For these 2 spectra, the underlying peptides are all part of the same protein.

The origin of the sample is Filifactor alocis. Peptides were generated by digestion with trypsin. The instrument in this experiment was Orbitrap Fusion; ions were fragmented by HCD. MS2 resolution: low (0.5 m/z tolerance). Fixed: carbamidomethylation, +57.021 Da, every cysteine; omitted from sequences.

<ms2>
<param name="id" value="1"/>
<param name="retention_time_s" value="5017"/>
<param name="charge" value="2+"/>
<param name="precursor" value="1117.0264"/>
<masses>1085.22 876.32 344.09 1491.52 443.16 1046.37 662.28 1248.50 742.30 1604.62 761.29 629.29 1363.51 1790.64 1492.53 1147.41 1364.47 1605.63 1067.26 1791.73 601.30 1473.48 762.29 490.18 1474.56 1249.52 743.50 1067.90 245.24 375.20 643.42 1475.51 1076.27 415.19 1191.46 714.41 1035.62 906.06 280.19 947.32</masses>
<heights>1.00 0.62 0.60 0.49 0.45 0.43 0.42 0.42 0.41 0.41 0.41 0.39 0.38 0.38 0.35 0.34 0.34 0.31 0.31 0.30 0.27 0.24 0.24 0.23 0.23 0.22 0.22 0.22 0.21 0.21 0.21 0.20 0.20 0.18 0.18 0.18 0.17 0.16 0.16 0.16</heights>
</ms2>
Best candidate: VPM(ox)VWIQDTTGIDVGDDAER (confidence 99%)
Peak assignments:
375.20  y3
490.18  y4
662.28  y6
761.29  y7
876.32  y8
1046.37  y10
1147.41  y11
1248.50  y12
1363.51  y13
1491.52  y14
1604.62  y15
1790.64  y16
1067.26  y19 2+
344.09  b3
443.16  b4
629.29  b5
742.30  b6
1473.48  y14-H2O
415.19  a4
601.30  a5
714.41  a6
743.50  b6 13C
762.29  y7 13C
1249.52  y12 13C
1364.47  y13 13C
1492.53  y14 13C
1605.63  y15 13C
1791.73  y16 13C

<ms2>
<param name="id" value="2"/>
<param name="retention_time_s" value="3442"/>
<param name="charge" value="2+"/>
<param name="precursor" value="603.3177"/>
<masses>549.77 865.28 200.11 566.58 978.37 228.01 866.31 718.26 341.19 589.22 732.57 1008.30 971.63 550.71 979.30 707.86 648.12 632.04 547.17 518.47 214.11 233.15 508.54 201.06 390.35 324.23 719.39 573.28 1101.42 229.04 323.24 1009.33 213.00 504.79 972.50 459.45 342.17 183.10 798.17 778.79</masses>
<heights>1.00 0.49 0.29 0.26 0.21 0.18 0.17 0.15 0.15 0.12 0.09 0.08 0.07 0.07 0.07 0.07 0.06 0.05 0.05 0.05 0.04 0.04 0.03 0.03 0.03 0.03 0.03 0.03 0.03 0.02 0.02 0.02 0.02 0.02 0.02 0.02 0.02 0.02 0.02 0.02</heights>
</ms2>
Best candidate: NLIFEAQSAGR (confidence 99%)
Peak assignments:
390.35  y4
589.22  y6
718.26  y7
865.28  y8
978.37  y9
228.01  b2
341.19  b3
214.11  y2-H2O
323.24  b3-H2O
324.23  b3-NH3
200.11  a2
719.39  y7 13C
866.31  y8 13C
979.30  y9 13C

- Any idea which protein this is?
  Glutaconyl-CoA decarboxylase subunit alpha (gcdA, D6GTN3).

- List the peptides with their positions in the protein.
  NLIFEAQSAGR (40-50), VPMVWIQDTTGIDVGDDAER (406-425).

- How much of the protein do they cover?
  5% of the protein: 31 of 585 residues.